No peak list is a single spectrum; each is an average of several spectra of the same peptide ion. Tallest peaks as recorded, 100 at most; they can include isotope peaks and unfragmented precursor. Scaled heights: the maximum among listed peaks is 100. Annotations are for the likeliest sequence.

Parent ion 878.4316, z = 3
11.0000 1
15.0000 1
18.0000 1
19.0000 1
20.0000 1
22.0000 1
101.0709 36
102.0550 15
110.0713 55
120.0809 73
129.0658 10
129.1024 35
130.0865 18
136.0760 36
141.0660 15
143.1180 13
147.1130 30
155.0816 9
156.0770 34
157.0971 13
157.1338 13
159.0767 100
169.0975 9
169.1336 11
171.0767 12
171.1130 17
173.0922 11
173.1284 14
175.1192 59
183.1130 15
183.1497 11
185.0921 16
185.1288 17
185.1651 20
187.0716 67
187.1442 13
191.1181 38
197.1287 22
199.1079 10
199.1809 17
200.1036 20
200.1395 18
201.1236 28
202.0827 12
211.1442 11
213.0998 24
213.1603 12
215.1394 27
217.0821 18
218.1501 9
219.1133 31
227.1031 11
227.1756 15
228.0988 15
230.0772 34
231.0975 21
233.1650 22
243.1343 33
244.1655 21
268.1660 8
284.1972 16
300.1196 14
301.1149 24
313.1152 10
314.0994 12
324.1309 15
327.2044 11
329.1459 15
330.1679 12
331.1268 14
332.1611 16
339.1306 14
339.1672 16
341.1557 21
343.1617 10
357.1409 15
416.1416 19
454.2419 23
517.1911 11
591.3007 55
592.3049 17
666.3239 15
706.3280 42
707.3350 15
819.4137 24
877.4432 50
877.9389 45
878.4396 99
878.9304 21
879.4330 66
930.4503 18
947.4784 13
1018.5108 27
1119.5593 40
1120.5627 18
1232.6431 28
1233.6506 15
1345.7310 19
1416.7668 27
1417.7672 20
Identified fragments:
156.0770  y1 +H
213.0998  y2 +G
341.1557  y3 +Q
454.2419  y4 +L
591.3007  y5 +H
706.3280  y6 +N[+0.9840]
819.4137  y7 +I
947.4784  y8 +Q
1018.5108  y9 +A
1119.5593  y10 +T
1232.6431  y11 +L
1345.7310  y12 +L
1416.7668  y13 +A
187.0716  b2 +DA
301.1149  b3 +N
416.1416  b4 +D
517.1911  b5 +T
324.1309  y3-NH3
219.1133  y4-NH3++
930.4503  y8-NH3
159.0767  a2
878.4396  precursor+++
284.1972  int VAL
313.1152  int NDT-H2O
327.2044  int VQV
330.1679  int TEV
331.1268  int NDT
101.0709  imm Q
102.0550  imm E
110.0713  imm H
592.3049  y5 13C
707.3350  y6 13C
1120.5627  y10 13C
1233.6506  y11 13C
1417.7672  y13 13C
Ranked matches:
1. DANDTGSTEVQVALLTAQIN[+0.9840]HLQGH	99%
Mods: deamidation on N20
Share of listed intensity explained: 45%
Source protein: Small ribosomal subunit protein uS15 (rpsO, P0ADZ4)
Position in protein: 18-42
Order not shown by the fragments: D1-A2, G6-V12

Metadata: Origin (species): Escherichia coli. Fragmentation was carried out by HCD.